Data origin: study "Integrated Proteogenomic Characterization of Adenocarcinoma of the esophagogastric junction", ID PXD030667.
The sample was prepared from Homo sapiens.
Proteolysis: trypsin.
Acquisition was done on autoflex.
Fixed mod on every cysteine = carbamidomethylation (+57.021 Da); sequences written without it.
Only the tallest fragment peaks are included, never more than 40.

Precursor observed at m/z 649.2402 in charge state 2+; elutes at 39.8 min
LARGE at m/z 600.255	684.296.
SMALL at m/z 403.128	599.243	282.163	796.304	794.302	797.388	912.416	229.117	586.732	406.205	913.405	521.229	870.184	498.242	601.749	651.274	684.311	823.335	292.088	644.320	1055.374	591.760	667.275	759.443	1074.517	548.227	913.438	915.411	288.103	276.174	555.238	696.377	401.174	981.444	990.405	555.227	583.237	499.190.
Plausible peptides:
1. S(ph)MSDLYDMQK: about even
2. SMS(ph)DLYDMQK: about even
These differ only in where the modification sits.
Protein: Solute carrier family 45 member 4 (SLC45A4, Q5BKX6)
Residues: 454-463
Taxon: Homo sapiens
Observed mass: 1296.466 Da
Fragment assignments for the leading candidate:
internal DL 229.12
b3-98 288.10
b4-98 403.13
y3 406.21
y4 521.23
precursor-98^2 600.26
y5-17 667.28
y5 684.30
b7-98 794.30
y6 797.39
y7 912.42
y8-18 981.44